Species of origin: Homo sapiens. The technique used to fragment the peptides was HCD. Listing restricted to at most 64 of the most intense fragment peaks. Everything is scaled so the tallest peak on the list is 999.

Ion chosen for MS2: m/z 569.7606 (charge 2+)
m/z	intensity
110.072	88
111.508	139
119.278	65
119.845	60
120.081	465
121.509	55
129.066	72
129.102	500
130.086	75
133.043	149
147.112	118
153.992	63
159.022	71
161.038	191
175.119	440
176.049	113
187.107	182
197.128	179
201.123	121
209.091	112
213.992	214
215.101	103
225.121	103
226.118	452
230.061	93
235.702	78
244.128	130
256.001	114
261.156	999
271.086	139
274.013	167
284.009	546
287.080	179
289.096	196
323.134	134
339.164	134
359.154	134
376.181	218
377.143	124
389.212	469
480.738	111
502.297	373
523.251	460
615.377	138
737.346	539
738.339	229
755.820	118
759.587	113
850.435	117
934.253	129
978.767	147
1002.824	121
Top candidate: C(+57.02)QLDVFDNK
Assignment confidence: 0.99
Lower-ranked matches: none
PTMs: carbamidomethylation on C1
Elemental formula: C48H75N13O17S
Bonds covered: 6 of 8
Precursor neutral mass: 1137.507 Da
Order not shown by the fragments: C1-Q2, D4-V5
Identified fragments: y2 261.16, y6 737.35, y1-H2O 129.10, Imm-F 120.08, y4 523.25, y3 376.18, b2 289.10, a1 133.04, b2-H2O 271.09, y3-NH3 359.15, y2-NH3 244.13, internal FDN 377.14, y1 147.11, y7 850.44, y8-H2O²⁺ 480.74, y1-NH3 130.09